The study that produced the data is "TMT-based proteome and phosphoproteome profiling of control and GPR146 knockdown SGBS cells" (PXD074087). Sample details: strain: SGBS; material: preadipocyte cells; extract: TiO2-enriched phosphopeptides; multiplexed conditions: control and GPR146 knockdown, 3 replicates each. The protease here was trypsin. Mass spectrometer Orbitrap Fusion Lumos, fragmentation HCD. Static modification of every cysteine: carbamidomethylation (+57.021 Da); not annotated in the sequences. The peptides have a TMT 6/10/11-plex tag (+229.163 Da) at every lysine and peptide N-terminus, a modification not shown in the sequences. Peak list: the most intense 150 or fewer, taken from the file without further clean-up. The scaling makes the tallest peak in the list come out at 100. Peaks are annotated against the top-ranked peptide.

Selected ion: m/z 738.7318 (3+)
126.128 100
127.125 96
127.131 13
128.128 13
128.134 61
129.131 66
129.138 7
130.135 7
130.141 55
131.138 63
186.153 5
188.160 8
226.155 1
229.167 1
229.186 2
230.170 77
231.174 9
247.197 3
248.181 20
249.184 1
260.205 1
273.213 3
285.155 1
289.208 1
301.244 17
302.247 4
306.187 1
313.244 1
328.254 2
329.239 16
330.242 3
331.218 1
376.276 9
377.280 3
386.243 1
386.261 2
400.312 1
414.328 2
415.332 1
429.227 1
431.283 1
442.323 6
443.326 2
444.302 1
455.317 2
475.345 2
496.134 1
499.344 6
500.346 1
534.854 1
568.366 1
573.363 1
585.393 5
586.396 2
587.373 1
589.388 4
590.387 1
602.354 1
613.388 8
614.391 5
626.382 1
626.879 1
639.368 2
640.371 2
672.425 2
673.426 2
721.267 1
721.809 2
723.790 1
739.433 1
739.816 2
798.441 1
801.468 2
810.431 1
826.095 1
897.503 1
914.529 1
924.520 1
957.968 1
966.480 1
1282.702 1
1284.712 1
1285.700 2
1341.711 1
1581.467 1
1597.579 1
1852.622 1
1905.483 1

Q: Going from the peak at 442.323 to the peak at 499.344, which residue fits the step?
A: The difference is 57.021, which corresponds to glycine (G), residue mass 57.021.

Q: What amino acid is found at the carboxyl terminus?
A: Lysine, written K.

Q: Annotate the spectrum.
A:
ion	m/z
y1 +K	376.276
y2 +V	475.345
y3 +N	589.388
b1 +V	329.239
b2 +L	442.323
b3 +G	499.344
b4 +N	613.388
y4-CH4SO	672.425
y5-CH4SO	801.468
b8-H3PO4++	626.382
a1	301.244
a2	414.328
a4	585.393
internal LGN	285.155
cleaved tag	230.170
tag reporter	126.128
tag reporter	127.125
tag reporter	127.131
tag reporter	128.128
tag reporter	128.134
tag reporter	129.131
tag reporter	129.138
tag reporter	130.135
tag reporter	130.141
tag reporter	131.138
cleaved tag 13C	231.174
a1 13C	302.247
b1 13C	330.242
y1 13C	377.280
a2 13C	415.332
b2 13C	443.326
b3 13C	500.346
a4 13C	586.396
y3 13C	590.387
b4 13C	614.391
b8-H3PO4++ 13C	626.879
y4-CH4SO 13C	673.426

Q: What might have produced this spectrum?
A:
1. VLGNPKS(ph)DEM(ox)NVK, probability 0.99

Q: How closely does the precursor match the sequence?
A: Using the theoretical m/z of 738.7318, one obtains an error of 0.0 ppm.

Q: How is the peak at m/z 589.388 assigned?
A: m/z 589.388 is y3: the last 3 residues (NVK), charge 1+.

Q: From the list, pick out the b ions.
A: b1, b2, b3 and b4.